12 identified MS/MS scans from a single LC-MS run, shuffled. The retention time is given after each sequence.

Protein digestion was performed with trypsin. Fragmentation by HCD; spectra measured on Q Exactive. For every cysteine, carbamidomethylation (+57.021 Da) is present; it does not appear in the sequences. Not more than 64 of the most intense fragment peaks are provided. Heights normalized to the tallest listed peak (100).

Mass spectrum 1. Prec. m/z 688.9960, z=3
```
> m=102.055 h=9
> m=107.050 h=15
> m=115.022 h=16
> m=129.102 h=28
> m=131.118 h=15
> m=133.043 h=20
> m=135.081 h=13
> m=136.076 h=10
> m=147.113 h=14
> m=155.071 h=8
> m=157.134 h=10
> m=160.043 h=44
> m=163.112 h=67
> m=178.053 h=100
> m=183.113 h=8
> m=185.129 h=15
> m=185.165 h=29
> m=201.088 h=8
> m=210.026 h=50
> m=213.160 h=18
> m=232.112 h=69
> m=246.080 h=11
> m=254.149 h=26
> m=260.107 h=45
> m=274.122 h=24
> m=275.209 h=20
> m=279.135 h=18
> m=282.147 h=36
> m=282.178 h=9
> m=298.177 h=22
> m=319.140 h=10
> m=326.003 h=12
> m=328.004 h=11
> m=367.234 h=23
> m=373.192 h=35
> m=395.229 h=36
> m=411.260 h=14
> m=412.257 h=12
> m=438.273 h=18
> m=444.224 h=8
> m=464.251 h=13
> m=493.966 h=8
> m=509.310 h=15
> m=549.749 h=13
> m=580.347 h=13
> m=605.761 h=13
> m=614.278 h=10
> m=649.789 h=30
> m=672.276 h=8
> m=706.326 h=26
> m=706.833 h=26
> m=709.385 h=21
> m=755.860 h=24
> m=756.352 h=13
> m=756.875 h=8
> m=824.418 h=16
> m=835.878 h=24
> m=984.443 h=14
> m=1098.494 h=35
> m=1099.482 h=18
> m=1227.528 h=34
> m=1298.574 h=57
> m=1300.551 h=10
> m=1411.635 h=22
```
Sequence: [Gln->pyro-Glu]-QAVLCVLAENCDEAAYKK
Estimated probability: 99%
Runners-up: none found
What each peak is:
ion	m/z
imm(E)	102.055
y1-H2O+	129.102
imm(C(cam))	133.043
imm(Y)	136.076
y1+	147.113
a3+	254.149
y2+	275.209
b3+	282.147
a4+	367.234
internal VLC	373.192
b4+	395.229
y3+	438.273
y4+	509.310
y9++	549.749
y5+	580.347
y10-NH3++	605.761
y10++	614.278
y11++	649.789
y12++	706.326
y12++ 13C	706.833
y6+	709.385
y13++	755.860
y7+	824.418
y14++	835.878
y8+	984.443
y9+	1098.494
y10+	1227.528
y11+	1298.574
y12+	1411.635
RT (min): 54.2

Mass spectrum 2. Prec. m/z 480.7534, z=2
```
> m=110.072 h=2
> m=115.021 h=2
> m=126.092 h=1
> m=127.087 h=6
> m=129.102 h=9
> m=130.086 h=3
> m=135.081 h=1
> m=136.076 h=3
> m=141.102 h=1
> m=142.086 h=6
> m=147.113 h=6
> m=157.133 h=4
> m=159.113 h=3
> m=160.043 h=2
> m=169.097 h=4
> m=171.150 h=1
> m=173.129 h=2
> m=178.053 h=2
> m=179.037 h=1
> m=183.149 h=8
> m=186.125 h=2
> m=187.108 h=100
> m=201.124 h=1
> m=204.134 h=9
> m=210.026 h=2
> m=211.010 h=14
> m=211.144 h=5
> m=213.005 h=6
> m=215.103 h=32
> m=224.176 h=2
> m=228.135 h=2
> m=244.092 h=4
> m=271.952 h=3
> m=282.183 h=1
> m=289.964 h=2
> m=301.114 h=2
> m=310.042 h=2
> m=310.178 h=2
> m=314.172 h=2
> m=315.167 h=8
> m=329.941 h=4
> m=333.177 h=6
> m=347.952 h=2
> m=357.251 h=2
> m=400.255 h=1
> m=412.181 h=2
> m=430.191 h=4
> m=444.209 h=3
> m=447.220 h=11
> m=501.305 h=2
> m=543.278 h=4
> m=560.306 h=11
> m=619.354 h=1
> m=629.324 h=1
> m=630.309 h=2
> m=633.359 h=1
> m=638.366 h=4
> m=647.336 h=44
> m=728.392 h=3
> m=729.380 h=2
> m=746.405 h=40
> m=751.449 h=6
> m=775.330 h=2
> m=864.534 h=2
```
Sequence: DVVSLNEGK
Estimated probability: 99%
Runners-up: none found
What each peak is:
ion	m/z
y1-H2O+	129.102
y1-NH3+	130.086
y1+	147.113
internal SL-CO	173.129
y2-H2O+	186.125
a2+	187.108
internal SL	201.124
y2+	204.134
b2+	215.103
internal LN	228.135
internal NE	244.092
internal NEG	301.114
b3+	314.172
y3-H2O+	315.167
y3+	333.177
y4-NH3+	430.191
internal SLNE	444.209
y4+	447.220
y5-NH3+	543.278
y5+	560.306
y6-H2O+	629.324
y6-NH3+	630.309
y6+	647.336
y7-H2O+	728.392
y7-NH3+	729.380
y7+	746.405
RT (min): 36.3

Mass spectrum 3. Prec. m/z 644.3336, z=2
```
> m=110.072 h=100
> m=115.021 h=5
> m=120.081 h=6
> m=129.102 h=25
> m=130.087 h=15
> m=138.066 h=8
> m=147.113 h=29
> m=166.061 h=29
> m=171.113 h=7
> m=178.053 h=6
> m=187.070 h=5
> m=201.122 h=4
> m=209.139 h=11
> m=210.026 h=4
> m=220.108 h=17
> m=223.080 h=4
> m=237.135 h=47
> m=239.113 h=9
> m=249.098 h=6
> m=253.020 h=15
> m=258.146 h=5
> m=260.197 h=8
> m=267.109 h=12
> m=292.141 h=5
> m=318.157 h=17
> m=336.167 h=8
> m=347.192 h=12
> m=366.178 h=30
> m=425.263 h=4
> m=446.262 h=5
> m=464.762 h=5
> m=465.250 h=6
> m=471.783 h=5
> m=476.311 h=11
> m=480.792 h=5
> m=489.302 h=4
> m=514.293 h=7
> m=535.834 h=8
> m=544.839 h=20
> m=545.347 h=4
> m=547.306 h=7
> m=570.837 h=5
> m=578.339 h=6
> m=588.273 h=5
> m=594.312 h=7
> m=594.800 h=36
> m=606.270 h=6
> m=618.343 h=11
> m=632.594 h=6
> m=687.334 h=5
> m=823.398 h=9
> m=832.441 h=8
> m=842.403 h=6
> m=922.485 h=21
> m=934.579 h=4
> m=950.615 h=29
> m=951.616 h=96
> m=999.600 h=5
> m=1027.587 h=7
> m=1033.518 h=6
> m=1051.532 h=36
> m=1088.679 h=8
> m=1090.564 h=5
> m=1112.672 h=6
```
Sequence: VHEVFETVAEK
Estimated probability: 99%
Runners-up: none found
What each peak is:
ion	m/z
imm(H)	110.072
imm(F)	120.081
y1-H2O+	129.102
y1-NH3+	130.087
y1+	147.113
internal VA	171.113
internal TV	201.122
a2+	209.139
b2+	237.135
internal HE-CO	239.113
internal HE-H2O	249.098
y2-H2O+	258.146
internal HE	267.109
y3+	347.192
b3+	366.178
y4+	446.262
b4+	465.250
y5+	547.306
b5-H2O+	594.312
y10++	594.800
b7+	842.403
y8+	922.485
y9-H2O+	1033.518
y9+	1051.532
RT (min): 35.0

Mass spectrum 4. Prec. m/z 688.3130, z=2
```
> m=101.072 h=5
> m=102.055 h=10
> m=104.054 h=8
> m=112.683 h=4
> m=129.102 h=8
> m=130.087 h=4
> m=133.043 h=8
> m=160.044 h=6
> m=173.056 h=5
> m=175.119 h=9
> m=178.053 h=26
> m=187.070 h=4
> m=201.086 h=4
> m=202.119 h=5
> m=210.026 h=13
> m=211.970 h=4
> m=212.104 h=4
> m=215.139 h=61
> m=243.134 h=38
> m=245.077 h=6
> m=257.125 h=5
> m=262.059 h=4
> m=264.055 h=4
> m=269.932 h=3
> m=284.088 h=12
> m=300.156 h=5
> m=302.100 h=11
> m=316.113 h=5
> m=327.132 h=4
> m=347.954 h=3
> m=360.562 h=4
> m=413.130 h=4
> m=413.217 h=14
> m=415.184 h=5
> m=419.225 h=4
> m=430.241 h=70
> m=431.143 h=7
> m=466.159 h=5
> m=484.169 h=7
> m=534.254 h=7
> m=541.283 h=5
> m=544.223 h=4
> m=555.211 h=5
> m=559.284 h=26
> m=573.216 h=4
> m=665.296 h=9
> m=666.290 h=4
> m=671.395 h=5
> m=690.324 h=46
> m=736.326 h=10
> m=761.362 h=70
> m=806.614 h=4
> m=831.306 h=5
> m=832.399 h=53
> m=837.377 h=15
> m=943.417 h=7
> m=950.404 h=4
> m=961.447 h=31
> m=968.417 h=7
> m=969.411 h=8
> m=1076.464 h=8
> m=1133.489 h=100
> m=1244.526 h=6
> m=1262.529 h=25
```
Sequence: IEGDEAAMEPASR
Estimated probability: 99%
Runners-up: none found
What each peak is:
ion	m/z
imm(E)	102.055
imm(M)	104.054
internal GD	173.056
y1+	175.119
internal EG	187.070
internal EA	201.086
a2+	215.139
b2+	243.134
internal DE	245.077
internal EGD-H2O	284.088
b3+	300.156
internal EGD	302.100
internal DEA	316.113
y4-NH3+	413.217
b4+	415.184
y4+	430.241
internal EGDE	431.143
b5+	544.223
y5+	559.284
y6+	690.324
y7+	761.362
y8+	832.399
y9+	961.447
y10+	1076.464
y11+	1133.489
y12-H2O+	1244.526
y12+	1262.529
RT (min): 34.0

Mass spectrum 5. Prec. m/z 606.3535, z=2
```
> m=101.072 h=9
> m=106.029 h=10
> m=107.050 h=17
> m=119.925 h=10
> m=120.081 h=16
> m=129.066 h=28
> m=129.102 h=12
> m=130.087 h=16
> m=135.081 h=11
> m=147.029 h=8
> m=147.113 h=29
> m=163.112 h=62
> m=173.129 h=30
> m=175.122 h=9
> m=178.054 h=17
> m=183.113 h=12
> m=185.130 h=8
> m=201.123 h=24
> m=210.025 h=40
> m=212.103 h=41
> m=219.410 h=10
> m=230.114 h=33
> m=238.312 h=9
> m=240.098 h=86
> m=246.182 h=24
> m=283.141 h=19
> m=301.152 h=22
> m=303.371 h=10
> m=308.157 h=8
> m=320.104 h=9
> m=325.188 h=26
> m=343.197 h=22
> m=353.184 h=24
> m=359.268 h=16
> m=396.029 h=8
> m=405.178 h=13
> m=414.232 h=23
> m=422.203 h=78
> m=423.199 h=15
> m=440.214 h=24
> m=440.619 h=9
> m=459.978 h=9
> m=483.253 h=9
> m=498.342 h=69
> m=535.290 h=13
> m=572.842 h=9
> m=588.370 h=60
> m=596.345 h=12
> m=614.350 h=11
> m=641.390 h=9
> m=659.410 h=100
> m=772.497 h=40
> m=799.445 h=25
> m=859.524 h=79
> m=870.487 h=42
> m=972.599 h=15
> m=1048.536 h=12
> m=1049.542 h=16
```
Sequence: [Gln->pyro-Glu]-QQISLATQLVK
Estimated probability: 99%
Runners-up: none found
What each peak is:
ion	m/z
imm(Q)	101.072
y1-H2O+	129.102
y1-NH3+	130.087
y1+	147.113
internal IS-CO	173.129
internal IS-H2O	183.113
internal LA	185.130
internal IS	201.123
a2+	212.103
internal TQ	230.114
b2+	240.098
y2+	246.182
internal ATQ-H2O	283.141
internal ATQ	301.152
a3+	325.188
internal TQL	343.197
b3+	353.184
y3+	359.268
internal LATQ	414.232
b4-H2O+	422.203
b4+	440.214
b5-H2O+	535.290
y5+	588.370
y6-H2O+	641.390
y6+	659.410
y7+	772.497
y8+	859.524
y9+	972.599
RT (min): 56.8

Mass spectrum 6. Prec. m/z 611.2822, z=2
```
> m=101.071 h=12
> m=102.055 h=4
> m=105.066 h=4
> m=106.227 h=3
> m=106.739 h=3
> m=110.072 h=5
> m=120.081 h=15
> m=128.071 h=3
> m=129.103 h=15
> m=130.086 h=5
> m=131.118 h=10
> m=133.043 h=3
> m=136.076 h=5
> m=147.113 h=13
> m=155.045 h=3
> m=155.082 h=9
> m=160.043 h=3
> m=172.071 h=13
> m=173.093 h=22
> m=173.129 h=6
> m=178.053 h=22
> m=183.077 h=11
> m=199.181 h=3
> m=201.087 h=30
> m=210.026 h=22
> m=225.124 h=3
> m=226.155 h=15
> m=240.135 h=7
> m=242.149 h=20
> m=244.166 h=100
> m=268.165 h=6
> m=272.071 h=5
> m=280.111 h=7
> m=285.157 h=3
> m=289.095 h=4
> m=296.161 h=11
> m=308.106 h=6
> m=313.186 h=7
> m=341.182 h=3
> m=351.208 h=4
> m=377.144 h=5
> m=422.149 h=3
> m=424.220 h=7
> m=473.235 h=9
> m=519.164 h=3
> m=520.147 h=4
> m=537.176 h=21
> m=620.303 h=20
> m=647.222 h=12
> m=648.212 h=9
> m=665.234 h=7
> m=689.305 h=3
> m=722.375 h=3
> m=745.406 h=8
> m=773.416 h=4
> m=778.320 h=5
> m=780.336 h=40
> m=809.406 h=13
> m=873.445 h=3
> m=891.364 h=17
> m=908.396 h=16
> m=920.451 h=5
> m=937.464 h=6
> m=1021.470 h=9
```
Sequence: EALQCFNDPK
Estimated probability: 99%
Runners-up: none found
What each peak is:
ion	m/z
imm(Q)	101.071
a1+	102.055
imm(F)	120.081
y1-H2O+	129.103
y1-NH3+	130.086
imm(C(cam))	133.043
y1+	147.113
a2+	173.093
b2-H2O+	183.077
b2+	201.087
y2-H2O+	226.155
internal LQ	242.149
y2+	244.166
internal CF-CO	280.111
internal QC	289.095
b3-H2O+	296.161
internal CF	308.106
internal ALQ	313.186
y3-H2O+	341.182
internal FND	377.144
internal CFN	422.149
b4-H2O+	424.220
y4+	473.235
internal CFND	537.176
y5+	620.303
y6+	780.336
y7-NH3+	891.364
y7+	908.396
y8+	1021.470
RT (min): 36.5

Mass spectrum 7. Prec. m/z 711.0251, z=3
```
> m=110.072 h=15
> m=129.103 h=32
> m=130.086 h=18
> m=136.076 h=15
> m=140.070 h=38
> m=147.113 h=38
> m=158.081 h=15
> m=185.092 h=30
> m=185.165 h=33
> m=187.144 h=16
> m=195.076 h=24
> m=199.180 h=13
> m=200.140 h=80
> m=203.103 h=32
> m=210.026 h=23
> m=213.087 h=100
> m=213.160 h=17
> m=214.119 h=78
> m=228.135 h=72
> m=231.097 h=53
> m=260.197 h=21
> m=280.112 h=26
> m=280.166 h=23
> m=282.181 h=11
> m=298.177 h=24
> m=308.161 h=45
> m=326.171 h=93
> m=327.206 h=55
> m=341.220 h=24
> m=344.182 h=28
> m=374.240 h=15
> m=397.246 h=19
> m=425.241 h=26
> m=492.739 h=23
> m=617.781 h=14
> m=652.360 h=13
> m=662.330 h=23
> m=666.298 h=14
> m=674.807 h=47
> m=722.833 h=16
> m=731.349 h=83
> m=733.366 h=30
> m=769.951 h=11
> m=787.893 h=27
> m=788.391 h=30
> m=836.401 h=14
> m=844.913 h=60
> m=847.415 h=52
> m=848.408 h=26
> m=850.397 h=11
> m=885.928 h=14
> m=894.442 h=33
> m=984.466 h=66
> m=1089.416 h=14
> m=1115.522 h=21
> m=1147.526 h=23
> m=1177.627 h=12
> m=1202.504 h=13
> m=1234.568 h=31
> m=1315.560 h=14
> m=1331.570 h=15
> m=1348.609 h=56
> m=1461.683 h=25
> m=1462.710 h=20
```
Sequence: ETIVNIINSYHNACQNLK
Estimated probability: 99%
Runners-up: none found
What each peak is:
ion	m/z
imm(H)	110.072
y1-H2O+	129.103
y1-NH3+	130.086
imm(Y)	136.076
y1+	147.113
internal IV-CO	185.165
internal NI-CO	200.140
a2+	203.103
b2-H2O+	213.087
internal IV	213.160
internal VN	214.119
internal NI	228.135
b2+	231.097
y2+	260.197
b3-H2O+	326.171
internal IVN	327.206
internal NII	341.220
b3+	344.182
y3+	374.240
b4-H2O+	425.241
y8++	492.739
y10++	617.781
b6-H2O+	652.360
y5+	662.330
y11-NH3++	666.298
y11++	674.807
y12-NH3++	722.833
y12++	731.349
y6+	733.366
y13++	787.893
y13++ 13C	788.391
y14-NH3++	836.401
y14++	844.913
y7+	847.415
y15-NH3++	885.928
y15++	894.442
y8+	984.466
y9+	1147.526
y10+	1234.568
y11-NH3+	1331.570
y11+	1348.609
y12+	1461.683
RT (min): 49.8

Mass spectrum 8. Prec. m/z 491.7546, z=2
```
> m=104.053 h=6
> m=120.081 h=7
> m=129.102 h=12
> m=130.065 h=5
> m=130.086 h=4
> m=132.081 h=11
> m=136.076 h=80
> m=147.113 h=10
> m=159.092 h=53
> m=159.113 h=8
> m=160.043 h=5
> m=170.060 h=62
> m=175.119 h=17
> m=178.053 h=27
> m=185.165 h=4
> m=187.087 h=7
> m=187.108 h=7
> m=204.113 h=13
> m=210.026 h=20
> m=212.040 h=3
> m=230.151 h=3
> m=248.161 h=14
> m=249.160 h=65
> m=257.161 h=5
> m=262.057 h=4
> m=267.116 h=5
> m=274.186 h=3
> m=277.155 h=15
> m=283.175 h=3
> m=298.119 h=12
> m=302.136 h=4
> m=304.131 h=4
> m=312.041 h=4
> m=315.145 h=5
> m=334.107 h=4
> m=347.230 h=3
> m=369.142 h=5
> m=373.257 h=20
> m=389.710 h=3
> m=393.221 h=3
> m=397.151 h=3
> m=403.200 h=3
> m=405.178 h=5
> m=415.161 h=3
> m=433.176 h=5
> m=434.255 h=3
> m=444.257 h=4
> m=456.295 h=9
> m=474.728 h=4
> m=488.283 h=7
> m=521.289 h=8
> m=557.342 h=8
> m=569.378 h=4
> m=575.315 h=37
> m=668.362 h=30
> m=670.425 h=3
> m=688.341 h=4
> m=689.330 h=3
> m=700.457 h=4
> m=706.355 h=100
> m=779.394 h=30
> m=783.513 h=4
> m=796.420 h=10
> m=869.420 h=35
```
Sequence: LYMSDVVR
Estimated probability: 99%
Runners-up: none found
What each peak is:
ion	m/z
imm(M)	104.053
imm(Y)	136.076
y1+	175.119
a2+	249.160
y2-NH3+	257.161
y2+	274.186
b2+	277.155
internal SDV	302.136
internal MSD	334.107
y3+	373.257
internal MSDV	433.176
y4+	488.283
y5+	575.315
y6-H2O+	688.341
y6-NH3+	689.330
y6+	706.355
y7+	869.420
RT (min): 41.7

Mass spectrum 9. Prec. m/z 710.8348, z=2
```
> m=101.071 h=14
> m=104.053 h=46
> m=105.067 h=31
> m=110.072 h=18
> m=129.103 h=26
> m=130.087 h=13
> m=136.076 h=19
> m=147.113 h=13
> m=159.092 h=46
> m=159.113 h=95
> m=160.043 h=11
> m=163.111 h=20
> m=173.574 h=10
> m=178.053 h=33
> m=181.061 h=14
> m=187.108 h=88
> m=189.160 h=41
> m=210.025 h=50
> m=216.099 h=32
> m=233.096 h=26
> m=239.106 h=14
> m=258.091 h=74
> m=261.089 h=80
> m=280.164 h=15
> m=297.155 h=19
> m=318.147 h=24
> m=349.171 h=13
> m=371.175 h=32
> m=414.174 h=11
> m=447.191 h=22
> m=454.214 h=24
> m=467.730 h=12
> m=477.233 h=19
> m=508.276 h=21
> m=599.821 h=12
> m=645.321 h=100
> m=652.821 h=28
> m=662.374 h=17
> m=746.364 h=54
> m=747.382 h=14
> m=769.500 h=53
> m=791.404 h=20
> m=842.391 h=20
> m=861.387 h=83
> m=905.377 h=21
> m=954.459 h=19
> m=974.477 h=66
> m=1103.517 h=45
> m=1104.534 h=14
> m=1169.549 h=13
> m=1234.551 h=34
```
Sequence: SVMEIDTPAQSDK
Estimated probability: 99%
Runners-up: none found
What each peak is:
ion	m/z
imm(Q)	101.071
imm(M)	104.053
y1-H2O+	129.103
y1-NH3+	130.087
y1+	147.113
a2+	159.113
b2+	187.108
internal QS	216.099
internal ME-CO	233.096
internal ME	261.089
internal PAQ	297.155
b3+	318.147
y3+	349.171
b4+	447.191
y4+	477.233
y6+	645.321
y7+	746.364
y8+	861.387
y9+	974.477
y10+	1103.517
y11+	1234.551
RT (min): 38.9

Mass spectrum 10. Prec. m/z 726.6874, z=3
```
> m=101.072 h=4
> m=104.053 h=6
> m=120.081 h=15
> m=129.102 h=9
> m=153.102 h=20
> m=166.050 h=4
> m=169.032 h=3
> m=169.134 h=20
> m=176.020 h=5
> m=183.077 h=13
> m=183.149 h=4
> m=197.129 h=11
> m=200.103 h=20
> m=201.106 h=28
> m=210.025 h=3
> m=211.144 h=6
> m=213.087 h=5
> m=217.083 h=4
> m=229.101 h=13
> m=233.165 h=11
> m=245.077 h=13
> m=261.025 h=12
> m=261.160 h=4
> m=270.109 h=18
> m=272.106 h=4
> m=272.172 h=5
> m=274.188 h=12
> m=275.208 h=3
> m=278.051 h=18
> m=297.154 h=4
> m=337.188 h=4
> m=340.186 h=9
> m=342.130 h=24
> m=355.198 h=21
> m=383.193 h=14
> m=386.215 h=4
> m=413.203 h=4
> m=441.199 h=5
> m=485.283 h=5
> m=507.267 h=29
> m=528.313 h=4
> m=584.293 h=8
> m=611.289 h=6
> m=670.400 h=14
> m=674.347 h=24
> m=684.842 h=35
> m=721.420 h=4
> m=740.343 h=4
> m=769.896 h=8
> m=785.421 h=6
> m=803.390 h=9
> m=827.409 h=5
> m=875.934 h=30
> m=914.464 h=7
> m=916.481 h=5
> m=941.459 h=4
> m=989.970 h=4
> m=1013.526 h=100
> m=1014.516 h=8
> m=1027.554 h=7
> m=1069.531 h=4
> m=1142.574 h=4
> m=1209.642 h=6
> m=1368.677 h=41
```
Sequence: AQPMPDGLPEDIEDGKVNPR
Estimated probability: 99%
Runners-up: none found
What each peak is:
ion	m/z
imm(Q)	101.072
imm(M)	104.053
b2-NH3+	183.077
b2+	200.103
internal PDG	270.109
y2+	272.172
b3+	297.154
internal LPE	340.186
internal PDGL	383.193
y3+	386.215
y4+	485.283
internal PMPDGL	611.289
y6+	670.400
y12++	684.842
y14++	769.896
y7+	785.421
y15++	827.409
y16++	875.934
y8+	914.464
y17++	941.459
y9+	1027.554
y10+	1142.574
y12+	1368.677
Apparently also in the isolation window: DEPVPLEPTSDVR [z=2] - b2+ 245.077, y2+ 274.188, b3+ 342.130, b4+ 441.199, y6+ 674.347, y7+ 803.390, y9+ 1013.526, y11+ 1209.642
RT (min): 44.0

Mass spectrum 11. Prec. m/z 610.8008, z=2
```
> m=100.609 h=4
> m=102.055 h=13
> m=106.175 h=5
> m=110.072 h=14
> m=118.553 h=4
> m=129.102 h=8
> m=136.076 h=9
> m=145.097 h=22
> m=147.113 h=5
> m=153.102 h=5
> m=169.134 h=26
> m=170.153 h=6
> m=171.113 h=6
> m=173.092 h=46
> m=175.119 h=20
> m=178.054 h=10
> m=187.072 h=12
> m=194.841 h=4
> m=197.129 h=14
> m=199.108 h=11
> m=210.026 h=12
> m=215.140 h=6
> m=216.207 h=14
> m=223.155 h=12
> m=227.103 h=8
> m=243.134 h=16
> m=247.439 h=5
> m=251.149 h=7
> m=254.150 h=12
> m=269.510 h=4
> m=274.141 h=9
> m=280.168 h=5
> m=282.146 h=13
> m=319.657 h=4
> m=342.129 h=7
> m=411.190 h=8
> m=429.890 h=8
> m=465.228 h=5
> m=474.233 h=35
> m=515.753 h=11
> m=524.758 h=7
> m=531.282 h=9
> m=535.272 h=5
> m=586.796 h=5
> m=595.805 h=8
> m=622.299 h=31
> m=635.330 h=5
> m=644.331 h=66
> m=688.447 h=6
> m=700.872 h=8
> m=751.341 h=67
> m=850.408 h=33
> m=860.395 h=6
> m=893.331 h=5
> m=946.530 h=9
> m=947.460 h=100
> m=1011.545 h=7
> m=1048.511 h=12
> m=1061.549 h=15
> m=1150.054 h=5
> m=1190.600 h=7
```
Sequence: TATPVESCTVR
Estimated probability: 99%
Runners-up: none found
What each peak is:
ion	m/z
imm(E)	102.055
a2+	145.097
internal PV-CO	169.134
internal TP-CO	171.113
b2+	173.092
y1+	175.119
internal PV	197.129
internal TP	199.108
b3+	274.141
y8-H2O++	465.228
y8++	474.233
y9-H2O++	515.753
y9++	524.758
y4+	535.272
y5+	622.299
y6+	751.341
y7+	850.408
y8+	947.460
y9+	1048.511
RT (min): 30.7

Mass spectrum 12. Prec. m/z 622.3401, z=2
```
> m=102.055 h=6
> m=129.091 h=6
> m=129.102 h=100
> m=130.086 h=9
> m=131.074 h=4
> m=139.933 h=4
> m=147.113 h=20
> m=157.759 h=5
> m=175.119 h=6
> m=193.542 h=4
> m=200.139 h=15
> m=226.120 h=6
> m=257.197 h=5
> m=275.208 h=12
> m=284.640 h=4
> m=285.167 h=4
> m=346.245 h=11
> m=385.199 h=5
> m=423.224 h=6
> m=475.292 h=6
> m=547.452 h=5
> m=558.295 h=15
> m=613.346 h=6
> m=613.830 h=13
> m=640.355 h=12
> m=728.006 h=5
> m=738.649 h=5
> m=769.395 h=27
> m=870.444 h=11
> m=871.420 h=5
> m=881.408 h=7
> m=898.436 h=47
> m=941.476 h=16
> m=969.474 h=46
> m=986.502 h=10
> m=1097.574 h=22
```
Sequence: RQQNLEEAKK
Estimated probability: 99%
Runners-up: none found
What each peak is:
ion	m/z
imm(E)	102.055
y1-H2O+	129.102
y1-NH3+	130.086
y1+	147.113
internal AK	200.139
y2-H2O+	257.197
y2+	275.208
b2+	285.167
y3+	346.245
b6++	385.199
y4+	475.292
parent-NH3++	613.830
b5+	640.355
b6+	769.395
a7+	870.444
b7-NH3+	881.408
b7+	898.436
a8+	941.476
b8+	969.474
b9+	1097.574
RT (min): 24.0